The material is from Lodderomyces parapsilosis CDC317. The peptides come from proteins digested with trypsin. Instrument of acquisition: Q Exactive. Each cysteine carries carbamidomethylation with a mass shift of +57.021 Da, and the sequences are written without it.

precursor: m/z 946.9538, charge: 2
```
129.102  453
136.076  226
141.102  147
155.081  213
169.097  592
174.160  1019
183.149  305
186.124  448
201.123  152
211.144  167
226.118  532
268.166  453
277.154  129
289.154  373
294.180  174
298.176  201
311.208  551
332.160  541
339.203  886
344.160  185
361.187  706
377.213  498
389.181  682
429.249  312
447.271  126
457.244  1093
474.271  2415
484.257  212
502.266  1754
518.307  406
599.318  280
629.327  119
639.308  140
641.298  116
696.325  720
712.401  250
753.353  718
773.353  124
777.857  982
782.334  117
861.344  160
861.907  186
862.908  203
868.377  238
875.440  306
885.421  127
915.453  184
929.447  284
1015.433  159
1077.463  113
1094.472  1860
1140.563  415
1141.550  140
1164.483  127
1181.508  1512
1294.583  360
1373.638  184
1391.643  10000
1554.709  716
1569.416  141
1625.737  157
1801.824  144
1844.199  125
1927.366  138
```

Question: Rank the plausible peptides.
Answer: LGPAYPISPEDNFDTTR
ID confidence: 0.99

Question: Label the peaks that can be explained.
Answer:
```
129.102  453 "?"
136.076  226 "Imm-Y"
141.102  147 "internal-PA-CO"
155.081  213 "internal-GP"
169.097  592 "internal-PA"
174.160  1019 "?"
183.149  305 "internal-PI-CO"
186.124  448 "?"
201.123  152 "internal-IS"
211.144  167 "internal-PI"
226.118  532 "internal-GPA"
268.166  453 "b3"
277.154  129 "?"
289.154  373 "?"
294.180  174 "?"
298.176  201 "internal-PIS"
311.208  551 "a4"
332.160  541 "internal-PAY"
339.203  886 "b4"
344.160  185 "?"
361.187  706 "?"
377.213  498 "y3"
389.181  682 "internal-GPAY"
429.249  312 "?"
447.271  126 "?"
457.244  1093 "?"
474.271  2415 "a5"
484.257  212 "b5-H2O"
502.266  1754 "b5"
518.307  406 "?"
599.318  280 "b6"
629.327  119 "internal-PAYPIS"
639.308  140 "y5"
641.298  116 "?"
696.325  720 "y12^2"
712.401  250 "b7"
753.353  718 "y6"
773.353  124 "?"
777.857  982 "y13^2"
782.334  117 "?"
861.344  160 "?"
861.907  186 "y15^2"
862.908  203 "?"
868.377  238 "y7"
875.440  306 "?"
885.421  127 "?"
915.453  184 "?"
929.447  284 "?"
1015.433  159 "?"
1077.463  113 "?"
1094.472  1860 "y9"
1140.563  415 "b11"
1141.550  140 "?"
1164.483  127 "y10-NH3"
1181.508  1512 "y10"
1294.583  360 "y11"
1373.638  184 "y12-H2O"
1391.643  10000 "y12"
1554.709  716 "y13"
1569.416  141 "?"
1625.737  157 "y14"
1801.824  144 "?"
1844.199  125 "?"
1927.366  138 "?"
```

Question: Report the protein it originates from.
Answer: Uncharacterized protein (CPAR2_602600, G8B5E9, Candida parapsilosis), residues 73 to 89.

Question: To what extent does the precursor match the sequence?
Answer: Theoretical m/z 946.9549; mass error -1.1 ppm.

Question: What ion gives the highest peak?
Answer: Peak m/z 1391.643 -> y12: the last 12 residues (PISPEDNFDTTR), charge 1+.